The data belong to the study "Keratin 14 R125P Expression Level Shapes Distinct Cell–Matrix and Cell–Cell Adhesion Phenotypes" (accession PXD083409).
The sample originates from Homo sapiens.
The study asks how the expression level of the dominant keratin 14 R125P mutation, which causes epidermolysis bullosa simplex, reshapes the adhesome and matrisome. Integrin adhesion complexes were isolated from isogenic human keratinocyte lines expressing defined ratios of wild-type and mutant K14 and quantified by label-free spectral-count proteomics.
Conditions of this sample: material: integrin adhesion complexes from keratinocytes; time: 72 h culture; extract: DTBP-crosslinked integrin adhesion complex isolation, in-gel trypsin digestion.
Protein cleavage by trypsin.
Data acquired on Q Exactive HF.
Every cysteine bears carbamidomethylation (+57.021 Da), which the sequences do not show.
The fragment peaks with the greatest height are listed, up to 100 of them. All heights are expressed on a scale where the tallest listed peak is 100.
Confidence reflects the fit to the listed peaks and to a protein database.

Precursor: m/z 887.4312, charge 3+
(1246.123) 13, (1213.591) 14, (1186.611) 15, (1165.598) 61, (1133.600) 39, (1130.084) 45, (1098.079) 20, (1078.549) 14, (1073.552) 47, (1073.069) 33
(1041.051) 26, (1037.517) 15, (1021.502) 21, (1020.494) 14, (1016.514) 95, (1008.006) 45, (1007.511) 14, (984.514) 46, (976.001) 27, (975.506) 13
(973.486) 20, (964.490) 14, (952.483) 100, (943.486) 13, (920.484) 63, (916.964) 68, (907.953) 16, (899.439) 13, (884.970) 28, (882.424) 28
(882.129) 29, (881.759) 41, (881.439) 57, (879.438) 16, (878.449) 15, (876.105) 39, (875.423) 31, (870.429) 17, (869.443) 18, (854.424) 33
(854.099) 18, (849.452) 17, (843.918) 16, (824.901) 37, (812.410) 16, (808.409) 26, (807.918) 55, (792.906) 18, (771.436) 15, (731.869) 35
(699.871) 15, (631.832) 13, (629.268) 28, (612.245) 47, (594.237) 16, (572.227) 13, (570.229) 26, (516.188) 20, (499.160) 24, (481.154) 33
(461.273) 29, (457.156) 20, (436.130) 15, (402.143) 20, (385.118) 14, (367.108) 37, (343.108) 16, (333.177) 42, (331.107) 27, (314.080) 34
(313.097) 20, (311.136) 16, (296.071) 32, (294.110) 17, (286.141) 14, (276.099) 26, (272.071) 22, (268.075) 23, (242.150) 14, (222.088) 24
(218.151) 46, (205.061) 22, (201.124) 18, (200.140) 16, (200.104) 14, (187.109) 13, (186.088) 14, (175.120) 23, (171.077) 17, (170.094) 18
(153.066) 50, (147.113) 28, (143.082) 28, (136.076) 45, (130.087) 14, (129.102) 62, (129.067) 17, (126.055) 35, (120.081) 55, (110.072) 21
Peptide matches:
1. (+42.01)-QCANLQAAIADAEQRGEM(+15.99)ALKDAK | 75%
Peaks accounted for:
mz,ion
129.102,y1-H2O
130.087,y1-NH3
143.082,a1
147.113,y1
171.077,b1
186.088,internal AN
200.104,internal QA
200.140,y2-H2O
201.124,y2-NH3
218.151,y2
242.150,internal LQ
313.097,b2-H2O
314.080,b2-NH3
331.107,b2
333.177,y3
385.118,b3-NH3
402.143,b3
461.273,y4
499.160,b4-NH3
516.188,b4
612.245,b5-NH3
629.268,b5
631.832,y11++
699.871,y13-CH4SO++
731.869,y13++
792.906,y15-CH4SO++
824.901,y15++
849.452,y16-CH4SO++
881.439,y16++
881.759,precursor-NH3+++
884.970,y17-CH4SO++
907.953,y17-H2O++
916.964,y17++
920.484,y18-CH4SO++
943.486,y18-H2O++
952.483,y18++
984.514,y19-CH4SO++
1007.511,y19-H2O++
1008.006,y19-NH3++
1016.514,y19++
1041.051,y20-CH4SO++
1073.069,y20++
1098.079,y21-CH4SO++
1130.084,y21++
1133.600,y22-CH4SO++
1165.598,y22++